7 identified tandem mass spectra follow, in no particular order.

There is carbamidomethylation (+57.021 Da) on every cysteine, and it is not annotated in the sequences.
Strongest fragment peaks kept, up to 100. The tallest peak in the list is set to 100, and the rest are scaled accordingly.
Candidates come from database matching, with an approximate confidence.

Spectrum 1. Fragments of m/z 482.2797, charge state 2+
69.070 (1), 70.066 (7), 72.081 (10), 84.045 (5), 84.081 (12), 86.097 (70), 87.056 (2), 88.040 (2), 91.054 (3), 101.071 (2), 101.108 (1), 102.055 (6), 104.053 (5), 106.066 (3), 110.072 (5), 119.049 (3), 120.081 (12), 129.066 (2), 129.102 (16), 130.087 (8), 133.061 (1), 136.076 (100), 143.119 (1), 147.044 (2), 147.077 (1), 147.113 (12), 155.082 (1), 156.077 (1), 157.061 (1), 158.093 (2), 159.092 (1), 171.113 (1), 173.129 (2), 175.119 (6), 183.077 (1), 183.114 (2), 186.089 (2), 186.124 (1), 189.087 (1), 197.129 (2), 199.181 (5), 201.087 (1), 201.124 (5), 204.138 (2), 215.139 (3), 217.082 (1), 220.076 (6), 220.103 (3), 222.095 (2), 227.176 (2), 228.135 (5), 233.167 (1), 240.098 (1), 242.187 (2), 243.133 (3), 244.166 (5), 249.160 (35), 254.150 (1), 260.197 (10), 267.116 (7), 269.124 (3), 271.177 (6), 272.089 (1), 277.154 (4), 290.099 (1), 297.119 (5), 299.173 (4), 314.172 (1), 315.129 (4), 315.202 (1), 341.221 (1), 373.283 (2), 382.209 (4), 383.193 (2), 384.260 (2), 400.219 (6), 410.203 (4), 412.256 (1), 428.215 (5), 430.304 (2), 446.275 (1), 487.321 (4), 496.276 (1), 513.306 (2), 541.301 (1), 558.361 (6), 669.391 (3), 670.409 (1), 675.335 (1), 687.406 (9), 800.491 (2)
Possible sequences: {"YLEAGGLLK": "99%"}
Mass error: +1.2 ppm | Share of listed intensity explained: 69% | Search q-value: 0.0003 | Order not shown by the fragments: none
Annotated peaks:
84.045: imm(E-H2O)
84.081: imm(K-NH3)
86.097: imm(L/I)
101.071: int AG-CO
101.108: imm(K)
102.055: imm(E)
129.066: int AG
129.102: y1-H2O
130.087: y1-NH3
136.076: imm(Y)
143.119: int GL-CO
147.113: y1
171.113: int GL
183.077: int EA-H2O
186.089: int AGG
199.181: int LL-CO
201.087: int EA
215.139: int LE-CO
227.176: int LL
228.135: int GGL
242.187: y2-H2O
243.133: int LE
244.166: y5^2
249.160: a2
260.197: y2
277.154: b2
299.173: int AGGL
314.172: int LEA
315.129: int EAGG
341.221: int GGLL
373.283: y3
430.304: y4
487.321: y5
558.361: y6
669.391: y7-H2O
687.406: y7
800.491: y8

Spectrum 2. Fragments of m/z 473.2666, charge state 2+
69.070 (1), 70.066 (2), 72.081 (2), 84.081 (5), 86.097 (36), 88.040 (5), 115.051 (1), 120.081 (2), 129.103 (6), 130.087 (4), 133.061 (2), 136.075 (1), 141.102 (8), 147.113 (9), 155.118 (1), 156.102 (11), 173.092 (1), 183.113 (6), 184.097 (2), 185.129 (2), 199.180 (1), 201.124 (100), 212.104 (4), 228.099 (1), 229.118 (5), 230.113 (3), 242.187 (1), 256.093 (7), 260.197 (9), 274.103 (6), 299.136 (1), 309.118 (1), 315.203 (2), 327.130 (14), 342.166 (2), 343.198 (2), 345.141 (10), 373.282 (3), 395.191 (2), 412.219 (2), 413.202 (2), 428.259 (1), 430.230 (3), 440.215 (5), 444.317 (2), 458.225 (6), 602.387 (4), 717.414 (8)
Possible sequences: {"DIDGTALLK": "99%"}
Mass error: +0.8 ppm | Share of listed intensity explained: 74% | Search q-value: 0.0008 | Order not shown by the fragments: D1-I2, G4-T5
Annotated peaks:
84.081: imm(K-NH3)
86.097: imm(L/I)
88.040: a1
129.103: y1-H2O
130.087: y1-NH3
147.113: y1
173.092: int TA
185.129: int AL
201.124: a2
212.104: int GTA-H2O
229.118: b2
230.113: int GTA
242.187: y2-H2O
256.093: int DGT-H2O
260.197: y2
274.103: int DGT
343.198: int GTAL
345.141: int DGTA
373.282: y3
444.317: y4
602.387: y6
717.414: y7

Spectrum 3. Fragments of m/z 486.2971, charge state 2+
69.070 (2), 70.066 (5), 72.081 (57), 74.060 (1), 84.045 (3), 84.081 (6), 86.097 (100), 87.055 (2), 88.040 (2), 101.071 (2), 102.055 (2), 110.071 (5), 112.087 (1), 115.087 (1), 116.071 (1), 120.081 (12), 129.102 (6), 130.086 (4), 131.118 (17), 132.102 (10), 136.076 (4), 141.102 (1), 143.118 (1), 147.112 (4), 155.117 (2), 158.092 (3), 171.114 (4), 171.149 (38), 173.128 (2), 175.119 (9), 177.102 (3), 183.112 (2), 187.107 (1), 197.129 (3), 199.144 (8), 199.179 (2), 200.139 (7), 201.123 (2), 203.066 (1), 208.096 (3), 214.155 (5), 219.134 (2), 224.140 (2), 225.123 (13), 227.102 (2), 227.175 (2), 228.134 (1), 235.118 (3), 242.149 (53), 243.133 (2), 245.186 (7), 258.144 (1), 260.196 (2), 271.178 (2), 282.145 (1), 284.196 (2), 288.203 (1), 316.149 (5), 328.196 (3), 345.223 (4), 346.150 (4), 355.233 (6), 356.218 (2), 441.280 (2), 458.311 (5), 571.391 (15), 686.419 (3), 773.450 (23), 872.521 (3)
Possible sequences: {"VVSDILGLR": "99%"}
Mass error: -1.5 ppm | Share of listed intensity explained: 58% | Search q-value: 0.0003 | Order not shown by the fragments: none
Annotated peaks:
72.081: imm(V)
86.097: imm(L/I)
88.040: imm(D)
112.087: imm(R-NH3)
143.118: int LG-CO
158.092: y1-NH3
171.114: int LG
171.149: a2
175.119: y1
187.107: int VS
199.144: b2
199.179: int IL-CO
203.066: int SD
227.175: int IL
271.178: y2-NH3
284.196: int ILG
288.203: y2
316.149: int SDI
328.196: y3-NH3
345.223: y3
441.280: y4-NH3
458.311: y4
571.391: y5
686.419: y6
773.450: y7
872.521: y8

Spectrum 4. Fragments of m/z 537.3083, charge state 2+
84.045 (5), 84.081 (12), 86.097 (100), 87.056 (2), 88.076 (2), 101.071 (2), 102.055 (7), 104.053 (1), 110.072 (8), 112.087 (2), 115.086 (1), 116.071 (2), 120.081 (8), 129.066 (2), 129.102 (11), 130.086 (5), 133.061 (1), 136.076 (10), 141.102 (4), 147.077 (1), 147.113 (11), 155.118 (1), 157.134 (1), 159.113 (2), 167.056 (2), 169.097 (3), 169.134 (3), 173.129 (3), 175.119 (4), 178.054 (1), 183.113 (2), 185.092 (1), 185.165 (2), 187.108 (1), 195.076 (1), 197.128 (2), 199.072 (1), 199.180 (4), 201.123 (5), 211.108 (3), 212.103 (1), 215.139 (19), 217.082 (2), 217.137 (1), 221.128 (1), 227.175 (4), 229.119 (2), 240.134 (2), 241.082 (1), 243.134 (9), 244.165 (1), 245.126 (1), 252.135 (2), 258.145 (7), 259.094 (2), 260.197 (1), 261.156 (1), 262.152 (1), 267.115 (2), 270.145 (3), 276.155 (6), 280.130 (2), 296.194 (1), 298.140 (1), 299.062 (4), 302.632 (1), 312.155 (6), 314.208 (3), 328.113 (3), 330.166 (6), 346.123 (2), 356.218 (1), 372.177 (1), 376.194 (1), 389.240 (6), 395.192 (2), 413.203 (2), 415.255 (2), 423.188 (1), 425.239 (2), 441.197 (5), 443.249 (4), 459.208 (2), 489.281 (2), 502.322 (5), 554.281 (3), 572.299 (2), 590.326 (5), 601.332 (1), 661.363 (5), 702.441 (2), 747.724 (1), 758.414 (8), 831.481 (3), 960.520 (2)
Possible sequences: {"IEESILIEK": "99%"}
Mass error: +0.4 ppm | Share of listed intensity explained: 67% | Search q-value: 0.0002 | Order not shown by the fragments: none
Annotated peaks:
84.045: imm(E-H2O)
84.081: imm(K-NH3)
86.097: imm(L/I)
102.055: imm(E)
129.102: y1-H2O
130.086: y1-NH3
147.113: y1
173.129: int SI-CO
183.113: int SI-H2O
199.072: int ES-H2O
199.180: int IL-CO
201.123: int SI
215.139: a2
217.082: int ES
227.175: int IL
241.082: int EE-H2O
243.134: b2
258.145: y2-H2O
259.094: int EE
276.155: y2
296.194: int SIL-H2O
312.155: int ESI-H2O
314.208: int SIL
328.113: int EES-H2O
330.166: int ESI
346.123: int EES
356.218: int LIE
372.177: b3
389.240: y3
441.197: b4-H2O
443.249: int ESIL
459.208: b4
502.322: y4
554.281: b5-H2O
572.299: b5
702.441: y6
831.481: y7
960.520: y8

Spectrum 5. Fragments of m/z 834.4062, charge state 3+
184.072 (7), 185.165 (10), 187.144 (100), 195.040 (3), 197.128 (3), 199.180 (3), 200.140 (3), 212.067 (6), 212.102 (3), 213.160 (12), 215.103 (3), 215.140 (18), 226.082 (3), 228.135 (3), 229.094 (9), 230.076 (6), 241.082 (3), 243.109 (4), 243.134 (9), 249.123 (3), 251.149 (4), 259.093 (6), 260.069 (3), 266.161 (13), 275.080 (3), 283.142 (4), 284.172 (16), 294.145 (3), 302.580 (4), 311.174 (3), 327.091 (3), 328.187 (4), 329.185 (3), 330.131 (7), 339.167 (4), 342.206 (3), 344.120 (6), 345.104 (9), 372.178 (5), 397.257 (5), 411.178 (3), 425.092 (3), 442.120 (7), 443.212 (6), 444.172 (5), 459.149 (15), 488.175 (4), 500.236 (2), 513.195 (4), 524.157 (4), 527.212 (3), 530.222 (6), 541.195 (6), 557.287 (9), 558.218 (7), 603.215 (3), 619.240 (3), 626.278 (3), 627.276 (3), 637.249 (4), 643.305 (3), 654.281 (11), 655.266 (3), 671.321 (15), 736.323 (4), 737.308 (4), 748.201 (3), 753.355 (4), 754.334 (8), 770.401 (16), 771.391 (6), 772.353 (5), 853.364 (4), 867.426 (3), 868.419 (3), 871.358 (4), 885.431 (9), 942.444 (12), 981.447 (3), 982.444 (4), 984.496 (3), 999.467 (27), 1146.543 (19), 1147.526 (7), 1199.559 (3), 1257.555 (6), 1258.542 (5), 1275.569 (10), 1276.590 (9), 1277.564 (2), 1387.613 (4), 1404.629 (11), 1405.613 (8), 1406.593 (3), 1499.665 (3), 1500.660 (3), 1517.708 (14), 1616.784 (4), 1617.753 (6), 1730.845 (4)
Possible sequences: {"TINNDDVLVLEEFGGDVNCIHK": "99%"}
Mass error: +2.5 ppm | Share of listed intensity explained: 71% | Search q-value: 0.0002 | Order not shown by the fragments: T1-I2, N4-V7, H21-K22
Annotated peaks:
185.165: int VL-CO
187.144: a2
197.128: b2-H2O
200.140: int IN-CO
213.160: int VL
215.103: int DV
215.140: b2
228.135: int IN
229.094: int NN
230.076: int ND
241.082: int EE-H2O
243.134: int LE
251.149: int IH
259.093: int EE
266.161: y2-H2O
275.080: int NC
284.172: y2
311.174: b3-H2O
328.187: int DVL
329.185: b3
330.131: int DDV
344.120: int NND
345.104: int NDD
372.178: int LEE
397.257: y3
411.178: int CIH
443.212: y7^2
444.172: int NDDV
459.149: int NNDD
500.236: y9^2
557.287: y4
655.266: b6-H2O
671.321: y5
754.334: b7-H2O
770.401: y6
772.353: b7
867.426: b8-H2O
868.419: b8-NH3
885.431: b8
942.444: y8
981.447: y9-H2O
982.444: y9-NH3
984.496: b9
999.467: y9
1146.543: y10
1257.555: y11-H2O
1258.542: y11-NH3
1275.569: y11
1387.613: y12-NH3
1404.629: y12
1499.665: y13-H2O
1500.660: y13-NH3
1517.708: y13
1616.784: b15

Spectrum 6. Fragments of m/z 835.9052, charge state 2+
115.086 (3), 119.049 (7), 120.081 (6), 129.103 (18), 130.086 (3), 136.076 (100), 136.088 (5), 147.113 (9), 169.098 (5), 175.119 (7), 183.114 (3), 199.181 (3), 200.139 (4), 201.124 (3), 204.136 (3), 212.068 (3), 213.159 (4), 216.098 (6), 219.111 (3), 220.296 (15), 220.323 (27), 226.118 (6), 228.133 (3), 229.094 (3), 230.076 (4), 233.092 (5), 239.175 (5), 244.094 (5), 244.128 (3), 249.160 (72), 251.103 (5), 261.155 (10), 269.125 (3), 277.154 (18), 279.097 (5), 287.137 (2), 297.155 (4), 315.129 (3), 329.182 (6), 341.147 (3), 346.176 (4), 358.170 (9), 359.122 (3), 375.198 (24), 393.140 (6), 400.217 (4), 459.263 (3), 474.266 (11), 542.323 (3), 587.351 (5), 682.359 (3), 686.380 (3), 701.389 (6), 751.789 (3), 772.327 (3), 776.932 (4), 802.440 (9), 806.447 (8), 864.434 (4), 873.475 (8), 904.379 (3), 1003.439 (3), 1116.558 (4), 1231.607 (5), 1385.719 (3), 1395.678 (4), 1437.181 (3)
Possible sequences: {"YIYDNEATNLVNNK": "99%"}
Mass error: +0.6 ppm | Share of listed intensity explained: 68% | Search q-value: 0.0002 | Order not shown by the fragments: Y1-I2, Y3-D4, N5-E6
Annotated peaks:
129.103: y1-H2O
130.086: y1-NH3
136.076: imm(Y)
147.113: y1
200.139: int NL-CO
213.159: int LV
216.098: int TN
228.133: int NL
229.094: int NN
230.076: int DN
244.094: int NE
244.128: y2-NH3
249.160: a2
251.103: int YD-CO
261.155: y2
269.125: int ATN-H2O
277.154: b2
279.097: int YD
287.137: int ATN
315.129: int NEA
329.182: int TNL
358.170: y3-NH3
359.122: int DNE
375.198: y3
393.140: int YDN
400.217: int ATNL
474.266: y4
587.351: y5
701.389: y6
802.440: y7
873.475: y8
1116.558: y10

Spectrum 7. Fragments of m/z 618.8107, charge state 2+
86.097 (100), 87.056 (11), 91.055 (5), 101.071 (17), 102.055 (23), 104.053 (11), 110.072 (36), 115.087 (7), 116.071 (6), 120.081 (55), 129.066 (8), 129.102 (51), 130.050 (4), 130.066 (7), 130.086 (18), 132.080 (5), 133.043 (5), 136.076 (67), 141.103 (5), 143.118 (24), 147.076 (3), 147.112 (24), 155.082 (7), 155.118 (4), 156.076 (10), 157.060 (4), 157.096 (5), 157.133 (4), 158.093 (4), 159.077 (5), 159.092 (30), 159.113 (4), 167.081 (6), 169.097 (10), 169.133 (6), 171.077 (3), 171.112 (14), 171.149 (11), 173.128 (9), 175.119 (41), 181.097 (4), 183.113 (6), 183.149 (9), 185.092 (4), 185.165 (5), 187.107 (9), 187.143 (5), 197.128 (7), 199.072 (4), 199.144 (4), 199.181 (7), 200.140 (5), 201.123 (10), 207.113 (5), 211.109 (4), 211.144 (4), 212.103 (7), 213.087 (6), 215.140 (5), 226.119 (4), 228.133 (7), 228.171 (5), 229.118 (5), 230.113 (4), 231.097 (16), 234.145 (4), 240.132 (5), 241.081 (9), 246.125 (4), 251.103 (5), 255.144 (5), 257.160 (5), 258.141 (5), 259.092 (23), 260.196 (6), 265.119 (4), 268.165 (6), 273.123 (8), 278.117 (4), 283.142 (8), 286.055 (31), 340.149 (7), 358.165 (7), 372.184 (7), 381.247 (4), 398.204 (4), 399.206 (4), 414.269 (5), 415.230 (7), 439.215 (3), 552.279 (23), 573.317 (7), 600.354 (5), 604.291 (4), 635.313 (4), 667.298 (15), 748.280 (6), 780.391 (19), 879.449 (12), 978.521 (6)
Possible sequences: {"EEVVIDYVDR": "99%"}
Mass error: +2.8 ppm | Share of listed intensity explained: 36% | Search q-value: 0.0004 | Order not shown by the fragments: Y7-D9
Annotated peaks:
86.097: imm(L/I)
102.055: a1
136.076: imm(Y)
158.093: y1-NH3
175.119: y1
231.097: a2
241.081: b2-H2O
259.092: b2
273.123: y2-NH3
340.149: b3-H2O
358.165: b3
372.184: y3-NH3
439.215: b4-H2O
552.279: y4
667.298: y5
780.391: y6
879.449: y7
978.521: y8

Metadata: The sample comes from Plasmodium falciparum 3D7. Parasite lysates (NP-40) immunoprecipitated with Myc-Trap beads; eluates stacked on SDS-PAGE, in-gel trypsin digestion; LC-MS/MS on Q Exactive HF with HCD fragmentation. Proteins were subjected to digestion with trypsin. Data were collected with HCD fragmentation on Q Exactive HF.